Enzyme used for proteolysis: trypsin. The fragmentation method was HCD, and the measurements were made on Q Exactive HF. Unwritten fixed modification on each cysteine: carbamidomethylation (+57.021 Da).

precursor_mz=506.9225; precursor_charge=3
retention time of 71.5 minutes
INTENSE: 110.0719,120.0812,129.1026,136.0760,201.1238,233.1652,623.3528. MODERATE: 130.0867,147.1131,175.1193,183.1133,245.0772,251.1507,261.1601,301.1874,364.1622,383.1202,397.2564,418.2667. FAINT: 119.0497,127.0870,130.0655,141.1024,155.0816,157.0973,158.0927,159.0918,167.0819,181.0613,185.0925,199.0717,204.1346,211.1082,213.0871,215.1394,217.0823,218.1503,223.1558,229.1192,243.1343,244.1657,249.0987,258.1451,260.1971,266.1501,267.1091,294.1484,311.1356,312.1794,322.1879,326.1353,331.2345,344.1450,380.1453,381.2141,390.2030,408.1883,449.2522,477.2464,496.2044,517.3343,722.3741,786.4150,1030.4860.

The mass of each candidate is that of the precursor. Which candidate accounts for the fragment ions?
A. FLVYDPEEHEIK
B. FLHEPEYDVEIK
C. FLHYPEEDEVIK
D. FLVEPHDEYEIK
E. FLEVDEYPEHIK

(E)
Matching the b and y ions to the spectrum gives 3 for A, 3 for B, 3 for C, 4 for D and 9 for E.

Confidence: 99%
Peak annotations:
110.0719,immonium H
120.0812,immonium F
129.1026,y1-H2O
130.0867,y1-NH3
136.0760,immonium Y
147.1131,y1
201.1238,internal EV-CO
211.1082,internal EV-H2O
215.1394,internal LE-CO
217.0823,internal DE-CO
223.1558,internal HI-CO
229.1192,internal EV
233.1652,a2
243.1343,internal LE
245.0772,internal DE
249.0987,internal EH-H2O
251.1507,internal HI
260.1971,y2
261.1601,b2
267.1091,internal EH
312.1794,y5²⁺
326.1353,internal EVD-H2O
344.1450,internal EVD
364.1622,internal PEH
390.2030,b3
397.2564,y3
477.2464,internal PEHI
623.3528,y5
786.4150,y6
1030.4860,y8